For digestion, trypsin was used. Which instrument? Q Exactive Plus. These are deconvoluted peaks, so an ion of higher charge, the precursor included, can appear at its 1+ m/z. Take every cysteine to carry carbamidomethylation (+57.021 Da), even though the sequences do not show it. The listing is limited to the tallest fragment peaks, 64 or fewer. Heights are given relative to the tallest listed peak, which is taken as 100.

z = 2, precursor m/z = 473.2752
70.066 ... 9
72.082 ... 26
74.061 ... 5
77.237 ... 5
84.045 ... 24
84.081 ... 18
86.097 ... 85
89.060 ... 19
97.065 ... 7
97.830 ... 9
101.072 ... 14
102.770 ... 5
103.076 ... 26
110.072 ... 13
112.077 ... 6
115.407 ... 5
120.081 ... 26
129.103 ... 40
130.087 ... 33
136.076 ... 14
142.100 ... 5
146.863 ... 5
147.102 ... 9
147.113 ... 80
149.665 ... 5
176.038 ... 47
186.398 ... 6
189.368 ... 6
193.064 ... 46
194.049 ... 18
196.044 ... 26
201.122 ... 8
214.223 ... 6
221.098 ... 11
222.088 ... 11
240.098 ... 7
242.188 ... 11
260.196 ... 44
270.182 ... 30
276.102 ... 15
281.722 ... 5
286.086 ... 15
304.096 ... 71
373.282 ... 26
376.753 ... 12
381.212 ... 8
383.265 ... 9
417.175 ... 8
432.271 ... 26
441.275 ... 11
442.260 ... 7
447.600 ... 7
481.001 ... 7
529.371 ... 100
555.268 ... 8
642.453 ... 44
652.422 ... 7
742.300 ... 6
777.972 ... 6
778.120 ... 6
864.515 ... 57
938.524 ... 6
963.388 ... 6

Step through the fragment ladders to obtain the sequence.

The precursor appears at m/z 473.2752 with charge 2+; its neutral mass is 944.536 Da.

y ladder as read from the C-terminus, with water plus a proton (19.018) as the base:
y1 147.113: +128.095 = K
y2 260.196: +113.083 = L/I
y3 373.282: +113.086 = L/I
y? 529.371: +156.089 = tentatively R, or G + V, order unknown
y? 642.453: +113.082 = L/I
Spacing between the final y ion and MH+: 303.09 = residues not identified by this step

b series, N-terminal end first, starting from the mass of a proton (1.007):
b1 176.038: +175.031 = M(+15.99) with the terminal +27.99
b2 304.096: +128.058 = Q
b3 417.175: +113.079 = L/I

These steps get as far as [+27.9949]-M[+15.9949]QL[156.089]LLK, leaving the gaps open. L is written for L/I.

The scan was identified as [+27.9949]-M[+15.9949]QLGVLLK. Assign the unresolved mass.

GV weighs 156.090, for the gap of 156.089.
Peptide mass: 944.536 Da (calculated).

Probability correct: 0.90
Peak identities: y5 at 529.37 | L/I immonium at 86.10 | y1 at 147.11 | b2 at 304.10 | b1 at 176.04 | y6 at 642.45 | y2 at 260.20 | y1-H2O at 129.10 | y1-NH3 at 130.09 | int LGV at 270.18 | V immonium at 72.08 | y3 at 373.28 | Q-NH3 immonium at 84.05 | K-NH3 immonium at 84.08 | b2-H2O at 286.09 | a2 at 276.10 | Q immonium at 101.07 | parent-CH4SO 2+ at 441.28 | y2-H2O at 242.19 | int LGVL at 383.27 | b3 at 417.18 | b2-CH4SO at 240.10